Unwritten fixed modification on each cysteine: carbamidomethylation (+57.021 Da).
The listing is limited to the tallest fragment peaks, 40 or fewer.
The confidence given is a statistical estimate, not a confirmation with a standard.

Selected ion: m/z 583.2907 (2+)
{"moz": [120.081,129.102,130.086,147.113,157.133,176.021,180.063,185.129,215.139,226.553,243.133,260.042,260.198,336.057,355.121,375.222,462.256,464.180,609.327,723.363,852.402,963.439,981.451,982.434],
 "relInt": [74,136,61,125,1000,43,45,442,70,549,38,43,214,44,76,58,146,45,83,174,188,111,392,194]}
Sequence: ALEENFSDIK
How sure: very strong, 99%
Calculated monoisotopic mass: 1164.5663 Da | Precursor mass error: +0.5 ppm | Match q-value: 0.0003 | Neutral mass: 1164.567 Da
Fragment assignments: 147.113 (y1), 260.198 (y2), 375.222 (y3), 462.256 (y4), 609.327 (y5), 723.363 (y6), 852.402 (y7), 981.451 (y8), 185.129 (b2), 129.102 (y1-H2O), 130.086 (y1-NH3), 963.439 (y8-H2O), 157.133 (a2), 215.139 (internal LE-CO), 243.133 (internal LE), 464.180 (internal NFSD), 120.081 (immonium F)

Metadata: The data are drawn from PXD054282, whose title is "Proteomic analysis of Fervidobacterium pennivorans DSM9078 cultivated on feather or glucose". Sample species: Fervidobacterium pennivorans DSM 9078. The sample: strain: DSM 9078; genome: CP003260. Proteolysis: trypsin. The measurements were made on Orbitrap Exploris 480.